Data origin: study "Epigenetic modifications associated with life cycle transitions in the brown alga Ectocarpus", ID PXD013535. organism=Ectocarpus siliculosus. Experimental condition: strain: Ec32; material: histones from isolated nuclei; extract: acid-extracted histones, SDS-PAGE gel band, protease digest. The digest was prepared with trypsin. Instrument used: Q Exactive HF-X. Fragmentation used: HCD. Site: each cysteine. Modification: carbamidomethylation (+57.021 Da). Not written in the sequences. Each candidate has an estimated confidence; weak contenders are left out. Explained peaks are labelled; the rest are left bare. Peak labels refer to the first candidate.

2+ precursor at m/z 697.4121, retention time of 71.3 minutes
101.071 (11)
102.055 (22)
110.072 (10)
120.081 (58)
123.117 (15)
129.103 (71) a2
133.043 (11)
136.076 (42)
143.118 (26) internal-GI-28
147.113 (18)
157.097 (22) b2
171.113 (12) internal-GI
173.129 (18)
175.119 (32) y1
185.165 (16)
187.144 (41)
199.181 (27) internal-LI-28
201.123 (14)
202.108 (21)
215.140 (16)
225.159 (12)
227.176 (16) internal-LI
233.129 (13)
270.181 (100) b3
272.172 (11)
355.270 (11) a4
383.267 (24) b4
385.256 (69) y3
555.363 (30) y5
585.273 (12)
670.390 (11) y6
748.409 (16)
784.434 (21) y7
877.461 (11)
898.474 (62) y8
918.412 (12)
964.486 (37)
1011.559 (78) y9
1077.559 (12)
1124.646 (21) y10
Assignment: GVLILNNDGIPIR
Conf.: high, 99%
Modified residues: none; Monoisotopic mass: 1392.8089 Da; Precursor mass error: +0.5 ppm; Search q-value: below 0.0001; Protein's organism: Ectocarpus siliculosus; Residues the ladder does not order: G1-V2, G9-I10, P11-I12